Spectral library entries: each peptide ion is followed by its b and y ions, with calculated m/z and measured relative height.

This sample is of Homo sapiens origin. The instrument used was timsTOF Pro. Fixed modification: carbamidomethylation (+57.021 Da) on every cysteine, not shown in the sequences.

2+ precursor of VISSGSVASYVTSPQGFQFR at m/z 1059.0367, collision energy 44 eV
[322.187,199] "y2+"
[444.245,336] "b5+"
[450.246,251] "y3+"
[531.277,297] "b6+"
[597.314,147] "y4+"
[630.346,539] "b7+"
[654.336,193] "y5+"
[701.383,999] "b8+"
[782.394,274] "y6+"
[788.415,369] "b9+"
[879.447,993] "y7+"
[951.478,258] "b10+"
[966.479,607] "y8+"
[1050.547,235] "b11+"
[1067.527,183] "y9+"
[1151.594,323] "b12+"
[1166.595,392] "y10+"
[1238.626,199] "b13+"
[1329.659,375] "y11+"
[1416.691,206] "y12+"
[1487.728,238] "y13+"
[1520.759,232] "b16+"
[1586.796,320] "y14+"
[1673.828,340] "y15+"

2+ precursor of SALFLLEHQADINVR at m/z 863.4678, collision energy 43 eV
[272.160,282] "b3+"
[388.230,181] "y3+"
[419.229,257] "b4+"
[501.314,460] "y4+"
[532.313,395] "b5+"
[616.341,999] "y5+"
[645.397,126] "b6+"
[687.378,579] "y6+"
[774.440,254] "b7+"
[815.437,236] "y7+"
[911.499,270] "b8+"
[952.496,343] "y8+"
[1039.557,282] "b9+"
[1081.538,380] "y9+"
[1110.594,211] "b10+"
[1194.623,215] "y10+"
[1225.621,239] "b11+"
[1307.707,279] "y11+"
[1452.748,239] "b13+"
[1638.896,28] "y14+"

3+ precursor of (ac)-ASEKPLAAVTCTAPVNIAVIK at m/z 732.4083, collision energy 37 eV
[427.279,419] "y8++"
[430.302,637] "y4+"
[505.779,539] "b10++"
[543.386,280] "y5+"
[657.429,590] "y6+"
[739.398,414] "b7+"
[810.436,435] "b8+"
[853.551,999] "y8+"
[909.504,295] "b9+"
[924.588,274] "y9+"
[1025.635,419] "y10+"
[1170.582,316] "b11+"
[1286.714,223] "y12+"
[1342.667,197] "b13+"

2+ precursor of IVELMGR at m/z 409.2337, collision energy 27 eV
[213.160,115] "b2+"
[342.202,183] "b3+"
[363.181,115] "y3+"
[476.265,529] "y4+"
[605.308,999] "y5+"
[704.376,298] "y6+"

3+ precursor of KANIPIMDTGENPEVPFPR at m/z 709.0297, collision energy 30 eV
[308.184,679] "y5++"
[421.232,506] "y7++"
[427.266,549] "b4+"
[516.293,999] "y4+"
[615.361,345] "y5+"
[637.403,308] "b6+"
[642.816,549] "b12++"
[744.404,407] "y6+"
[755.864,647] "b14++"
[768.444,382] "b7+"
[841.457,968] "y7+"
[849.911,623] "y15++"
[883.471,253] "b8+"
[955.500,382] "y8+"
[984.518,567] "b9+"
[1084.542,123] "y9+"
[1170.582,549] "b11+"
[1284.625,487] "b12+"

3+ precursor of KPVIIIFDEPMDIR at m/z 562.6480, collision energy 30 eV
[288.203,789] "y2+"
[316.165,999] "y5++"
[325.223,596] "b3+"
[403.230,964] "y3+"
[438.307,754] "b4+"
[534.270,876] "y4+"
[551.392,824] "b5+"
[568.276,789] "y9++"
[631.323,824] "y5+"
[664.476,841] "b6+"
[760.366,631] "y6+"
[811.544,701] "b7+"
[875.393,631] "y7+"
[926.571,754] "b8+"
[1022.461,552] "y8+"
[1055.614,456] "b9+"
[1135.545,719] "y9+"

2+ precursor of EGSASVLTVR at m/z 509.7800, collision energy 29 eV
[375.235,577] "y3+"
[432.173,732] "b5+"
[488.319,633] "y4+"
[587.388,484] "y5+"
[674.420,304] "y6+"
[745.457,999] "y7+"
[832.489,335] "y8+"
[889.510,379] "y9+"

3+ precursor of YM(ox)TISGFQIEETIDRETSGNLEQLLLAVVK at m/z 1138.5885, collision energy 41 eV
[311.106,946] "b2+"
[412.154,946] "b3+"
[525.238,574] "b4+"
[669.291,839] "b6+"
[1050.089,999] "y19++"
[1114.610,988] "y20++"
[1239.767,808] "y11+"
[1296.789,553] "y12+"

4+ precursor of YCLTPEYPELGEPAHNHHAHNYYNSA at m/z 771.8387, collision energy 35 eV
[324.101,475] "b2+"
[437.185,660] "b3+"
[454.193,951] "y4+"
[538.233,556] "b4+"
[635.286,814] "b5+"
[731.299,459] "y6+"
[764.328,669] "b6+"
[868.358,508] "y7+"
[881.377,266] "y15++"
[909.888,685] "y16++"
[927.392,193] "b7+"
[939.396,999] "y8+"
[966.430,298] "y17++"
[1079.478,637] "y19++"
[1161.010,612] "y20++"

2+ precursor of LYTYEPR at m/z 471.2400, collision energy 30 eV
[272.172,275] "y2+"
[378.202,86] "b3+"
[401.214,112] "y3+"
[564.278,509] "y4+"
[665.325,999] "y5+"
[828.389,441] "y6+"

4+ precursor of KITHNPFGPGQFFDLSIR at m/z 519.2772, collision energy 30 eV
[240.650,89] "b4++"
[244.663,106] "y4++"
[288.203,59] "y2+"
[343.234,74] "b3+"
[375.235,249] "y3+"
[375.711,84] "y6++"
[419.732,79] "b7++"
[448.243,120] "b8++"
[449.245,117] "y7++"
[480.293,154] "b4+"
[488.319,213] "y4+"
[496.769,67] "b9++"
[513.274,7] "y8++"
[525.280,173] "b10++"
[589.309,143] "b11++"
[590.311,66] "y10++"
[594.336,320] "b5+"
[603.346,999] "y5+"
[662.844,59] "b12++"
[691.389,84] "b6+"
[736.378,88] "b13++"
[750.414,588] "y6+"
[793.891,96] "b14++"
[838.457,167] "b7+"
[850.433,86] "b15++"
[895.478,258] "b8+"
[897.483,167] "y7+"
[1025.542,14] "y8+"
[1049.553,60] "b10+"
[1082.563,62] "y9+"
[1177.611,36] "b11+"
[1179.616,77] "y10+"
[1236.637,26] "y11+"

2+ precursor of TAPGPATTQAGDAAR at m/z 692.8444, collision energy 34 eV
[424.219,554] "b5+"
[489.242,891] "y5+"
[789.385,999] "y8+"
[890.433,638] "y9+"
[961.470,770] "y10+"
[1058.522,963] "y11+"
[1115.544,686] "y12+"